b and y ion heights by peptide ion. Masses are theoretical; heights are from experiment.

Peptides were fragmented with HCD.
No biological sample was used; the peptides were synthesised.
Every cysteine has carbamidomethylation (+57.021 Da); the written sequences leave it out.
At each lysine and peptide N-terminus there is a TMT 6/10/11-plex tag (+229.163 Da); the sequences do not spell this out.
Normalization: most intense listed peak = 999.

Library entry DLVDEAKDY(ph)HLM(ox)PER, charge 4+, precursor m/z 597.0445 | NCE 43
175.119 420 y1
304.162 30 y2
345.197 320 b1
399.700 30 y6++
401.214 480 y3
458.281 340 b2
521.215 40 y7++
548.250 100 y4
557.350 190 b3
575.615 90 b10+++
615.361 160 b7++
661.334 90 y5
672.377 480 b4
672.874 999 b8++
794.389 230 b9++
798.393 10 y6
801.419 150 b5
862.918 30 b10++
872.456 60 b6
919.461 10 b11++

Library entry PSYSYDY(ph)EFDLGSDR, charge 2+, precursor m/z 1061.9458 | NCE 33
175.119 430 y1
290.146 50 y2
377.178 50 y3
414.255 170 b2
434.199 160 y4
547.283 999 y5
577.318 190 b3
662.310 80 y6
664.350 150 b4
809.379 110 y7
827.414 70 b5
938.421 20 y8
942.441 380 b6
1181.451 190 y9
1185.470 50 b7
1296.478 50 y10
1314.513 80 b8
1459.541 30 y11
1461.581 30 b9
1546.573 70 y12
1576.608 260 b10
1689.692 40 b11
1709.637 50 y13
1948.773 50 b14

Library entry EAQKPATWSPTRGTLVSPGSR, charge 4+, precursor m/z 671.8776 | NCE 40
175.119 999 y1
208.616 54 y4++
252.132 71 y5++
262.151 36 y2
319.172 36 y3
359.213 482 b1
416.225 410 y4
430.250 268 b2
458.287 785 b4++
503.257 392 y5
506.813 71 b5++
542.332 321 b6++
558.308 321 b3
565.817 36 y11++
592.856 446 b7++
602.326 357 y6
604.677 54 b12+++
614.344 143 y12++
657.367 107 b14+++
657.860 125 y13++
685.895 250 b8++
695.062 178 b15+++
709.734 125 y18+++
715.410 339 y7
728.084 125 b16+++
729.411 482 b9++
750.900 161 y14++
752.420 89 y19+++
757.095 214 b17+++
776.099 214 y20+++
789.446 54 b18+++
801.423 143 y15++
808.453 107 b19+++
816.457 196 y8
828.461 285 b11++
836.942 125 y16++
837.464 446 b20+++
873.479 553 y9
885.468 714 y17++
915.566 89 b4
985.547 143 b14++
1042.089 107 b15++
1163.645 54 y20++

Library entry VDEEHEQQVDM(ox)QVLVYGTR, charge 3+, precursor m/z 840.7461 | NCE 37
175.119 240 y1
276.167 30 y2
329.239 90 b1
333.188 130 y3
420.208 490 b5++
444.266 410 b2
484.730 300 b6++
496.251 190 y4
548.759 250 b7++
573.308 350 b3
595.320 110 y5
599.300 30 y10++
612.788 90 b8++
662.323 20 b9++
702.351 999 b4
708.404 190 y6
719.836 30 b10++
807.472 100 y7
839.410 190 b5
935.531 110 y8
968.452 140 b6
1096.511 50 b7
1224.569 20 b8
1296.662 20 y11

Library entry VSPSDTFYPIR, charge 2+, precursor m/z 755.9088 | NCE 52
175.119 999 y1
288.203 50 y2
329.239 779 b1
385.256 270 y3
416.271 589 b2
548.319 40 y4
600.355 80 b4
695.388 20 y5
715.382 440 b5
796.435 70 y6
816.430 70 b6
963.498 10 b7

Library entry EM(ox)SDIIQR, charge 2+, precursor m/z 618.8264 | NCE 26
175.119 310 y1
303.178 30 y2
359.213 140 b1
416.262 30 y3
506.248 30 b2
529.346 999 y4
708.307 719 b4
731.405 50 y6
821.391 180 b5
878.440 60 y7
934.475 190 b6
1062.534 210 b7

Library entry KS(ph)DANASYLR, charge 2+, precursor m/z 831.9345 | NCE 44
175.119 999 y1
288.203 100 y2
451.266 70 y3
538.298 140 y4
587.428 120 b1
609.336 110 y5
723.378 80 y6
794.416 949 y7

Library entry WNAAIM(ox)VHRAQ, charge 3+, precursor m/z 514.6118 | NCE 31
147.076 230 y1
218.114 20 y2
256.140 150 y4++
305.675 90 y5++
374.215 160 y3
379.192 140 y6++
416.250 20 b1
435.734 130 y7++
511.274 569 y4
530.292 320 b2
601.330 519 b3
610.342 490 y5
662.861 40 b9++
672.367 999 b4
698.379 50 b10++
757.377 250 y6
785.451 360 b5
870.461 80 y7
932.486 60 b6

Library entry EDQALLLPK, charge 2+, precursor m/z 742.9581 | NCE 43
359.213 190 b1
376.276 280 y1
473.328 999 y2
474.240 619 b2
586.413 110 y3
602.298 380 b3
673.335 579 b4
699.497 30 y4
786.419 549 b5
812.581 20 y5
899.504 260 b6
1012.588 50 b7

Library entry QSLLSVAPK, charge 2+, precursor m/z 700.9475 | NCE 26
358.229 290 b1
376.276 70 y1
445.261 100 b2
473.328 999 y2
544.366 599 y3
558.345 340 b3
643.434 200 y4
671.429 559 b4
730.466 639 y5
758.461 280 b5
843.550 420 y6
857.529 549 b6
928.567 989 b7
956.634 60 y7
1043.666 310 y8